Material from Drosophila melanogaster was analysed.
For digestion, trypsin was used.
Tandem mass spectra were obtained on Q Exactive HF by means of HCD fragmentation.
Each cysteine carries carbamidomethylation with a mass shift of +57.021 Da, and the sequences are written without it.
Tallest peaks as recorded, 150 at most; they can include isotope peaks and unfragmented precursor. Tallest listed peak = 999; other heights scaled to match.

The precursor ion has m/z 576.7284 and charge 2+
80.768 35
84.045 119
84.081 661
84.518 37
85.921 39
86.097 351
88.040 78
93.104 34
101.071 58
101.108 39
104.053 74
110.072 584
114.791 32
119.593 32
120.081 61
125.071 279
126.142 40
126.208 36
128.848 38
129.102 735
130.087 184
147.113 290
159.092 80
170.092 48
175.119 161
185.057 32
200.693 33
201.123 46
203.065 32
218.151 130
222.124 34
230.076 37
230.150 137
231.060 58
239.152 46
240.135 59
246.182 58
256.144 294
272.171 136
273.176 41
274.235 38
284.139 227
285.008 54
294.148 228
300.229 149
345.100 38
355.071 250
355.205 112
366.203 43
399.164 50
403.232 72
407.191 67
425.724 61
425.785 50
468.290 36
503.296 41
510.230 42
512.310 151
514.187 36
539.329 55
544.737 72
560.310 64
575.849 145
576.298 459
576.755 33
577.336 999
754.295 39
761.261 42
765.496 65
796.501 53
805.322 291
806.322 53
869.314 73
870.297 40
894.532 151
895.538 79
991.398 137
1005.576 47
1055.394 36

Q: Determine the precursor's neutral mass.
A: 1151.442 Da, which is the difference m/z − 1.00728 multiplied by 2.

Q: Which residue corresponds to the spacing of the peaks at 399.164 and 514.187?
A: It works out to 115.023, which fits aspartate (D) (residue mass 115.027).

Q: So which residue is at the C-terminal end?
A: K, lysine.

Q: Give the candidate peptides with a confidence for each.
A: PWDDETDM[+15.9949]K - 99%

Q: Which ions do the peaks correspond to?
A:
147.113: y1
294.148: y2
510.230: y4
754.295: y6
869.314: y7
1055.394: y8
284.139: b2
399.164: b3
514.187: b4
129.102: y1-H2O
130.087: y1-NH3
230.150: y2-CH4SO
805.322: y7-CH4SO
991.398: y8-CH4SO
256.144: a2
84.045: Imm-E-H2O
84.081: Imm-K-NH3
88.040: Imm-D
101.108: Imm-K
104.053: Imm-M
159.092: Imm-W
806.322: y7-CH4SO isotope

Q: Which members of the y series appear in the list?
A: y1, y2, y4, y6, y7 and y8.

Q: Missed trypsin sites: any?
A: Count: 0.

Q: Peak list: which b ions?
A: b2, b3 and b4.

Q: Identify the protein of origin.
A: Probable elongation factor 1-beta (eEF1beta, O96827), residues 145 to 153.